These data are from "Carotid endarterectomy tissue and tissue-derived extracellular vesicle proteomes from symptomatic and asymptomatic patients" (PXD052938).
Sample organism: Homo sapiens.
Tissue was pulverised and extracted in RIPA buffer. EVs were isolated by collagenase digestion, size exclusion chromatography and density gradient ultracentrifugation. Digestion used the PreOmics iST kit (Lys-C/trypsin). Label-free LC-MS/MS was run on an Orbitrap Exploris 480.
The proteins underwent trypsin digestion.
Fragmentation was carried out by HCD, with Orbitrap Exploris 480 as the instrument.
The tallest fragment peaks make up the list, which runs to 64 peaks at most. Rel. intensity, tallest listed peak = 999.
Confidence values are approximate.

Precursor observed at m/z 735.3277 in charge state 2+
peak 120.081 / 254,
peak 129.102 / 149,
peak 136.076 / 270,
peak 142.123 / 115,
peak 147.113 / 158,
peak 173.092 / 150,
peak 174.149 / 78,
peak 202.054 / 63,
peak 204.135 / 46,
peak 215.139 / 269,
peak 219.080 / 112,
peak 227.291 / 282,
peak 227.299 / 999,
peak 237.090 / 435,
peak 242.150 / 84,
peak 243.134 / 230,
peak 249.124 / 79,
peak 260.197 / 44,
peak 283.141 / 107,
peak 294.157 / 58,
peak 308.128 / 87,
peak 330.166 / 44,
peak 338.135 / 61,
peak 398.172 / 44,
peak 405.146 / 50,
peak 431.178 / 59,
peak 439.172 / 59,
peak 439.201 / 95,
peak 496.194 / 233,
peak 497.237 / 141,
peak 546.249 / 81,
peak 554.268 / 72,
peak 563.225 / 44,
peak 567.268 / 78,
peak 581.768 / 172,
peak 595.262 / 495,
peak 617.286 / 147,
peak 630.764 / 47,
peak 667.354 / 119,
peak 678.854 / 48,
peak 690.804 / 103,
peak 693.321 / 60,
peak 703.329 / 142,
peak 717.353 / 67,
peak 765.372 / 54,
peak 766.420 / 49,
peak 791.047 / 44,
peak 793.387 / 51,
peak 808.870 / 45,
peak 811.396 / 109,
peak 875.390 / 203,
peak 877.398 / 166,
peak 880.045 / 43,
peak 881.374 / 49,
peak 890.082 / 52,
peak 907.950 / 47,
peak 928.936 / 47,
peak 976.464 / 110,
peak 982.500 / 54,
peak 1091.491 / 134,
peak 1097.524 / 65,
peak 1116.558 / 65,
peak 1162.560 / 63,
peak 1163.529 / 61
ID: DWHGVPGQVDAAM[+15.9949]A 0.99
Elemental formula: C63H92N18O21S | Matched intensity: 43% | Termini: one end was not made by the enzyme | Residues the ladder does not order: D1-H3, P6-Q8
Interpreted peaks:
237.09,y2
308.13,y3
875.39,y9
439.17,b3
496.19,b4
595.26,b5
877.40,b8
439.20,b8^2
976.46,b9
1091.49,b10
546.25,b10^2
581.77,b11^2
617.29,b12^2
690.80,b13^2
173.09,y2-64
219.08,y2-18
811.40,y9-64
567.27,a5
703.33,prec-64^2
283.14,internal PGQ
294.16,internal HGV
405.15,internal DAAM[+15.9949]
497.24,internal PGQVD